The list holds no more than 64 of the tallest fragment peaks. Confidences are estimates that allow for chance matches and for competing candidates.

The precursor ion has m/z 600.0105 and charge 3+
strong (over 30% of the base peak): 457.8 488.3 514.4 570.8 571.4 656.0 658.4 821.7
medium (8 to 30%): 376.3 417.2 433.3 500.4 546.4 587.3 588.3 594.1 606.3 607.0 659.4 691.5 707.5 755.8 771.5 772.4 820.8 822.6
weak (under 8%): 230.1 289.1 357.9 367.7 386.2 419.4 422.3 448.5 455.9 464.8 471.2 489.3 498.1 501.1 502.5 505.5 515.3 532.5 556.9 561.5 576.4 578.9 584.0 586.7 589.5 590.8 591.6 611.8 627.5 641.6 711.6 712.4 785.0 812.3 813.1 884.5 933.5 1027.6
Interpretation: [+229.1629]-FLHSEALLAVAQNR (99%)
Formula: C78[13C]4H133N22[15N]O22; Theoretical neutral mass: 1797.0100 Da; Error: -0.2 ppm; Share of listed intensity explained: 63%; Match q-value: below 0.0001; Organism: Homo sapiens; Measured neutral mass: 1797.010 Da; Order not shown by the fragments: L2-H3, S4-E5, N13-R14
Annotated peaks: 289.1 is y2+; 386.2 is y7++; 417.2 is y3+; 422.3 is b5++; 457.8 is b6++; 471.2 is y4-NH3+; 488.3 is y4+; 489.3 is y4+ M+1; 514.4 is b7++; 570.8 is b8++; 587.3 is y5+; 594.1 is parent-H2O+++; 606.3 is b9++; 627.5 is b3+; 656.0 is b10++; 658.4 is y6+; 659.4 is y6+ M+1; 691.5 is b11++; 711.6 is y13++; 755.8 is b12++; 771.5 is y7+; 772.4 is y7+ M+1; 884.5 is y8+; 1027.6 is b7+

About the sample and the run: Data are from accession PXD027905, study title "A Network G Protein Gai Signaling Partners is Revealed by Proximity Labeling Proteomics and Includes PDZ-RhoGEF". The sample was prepared from Homo sapiens. The protein sample was treated with trypsin for digestion. Recorded with CID fragmentation (instrument: Orbitrap Fusion). Low-resolution MS/MS; allow 0.5 m/z on fragment masses.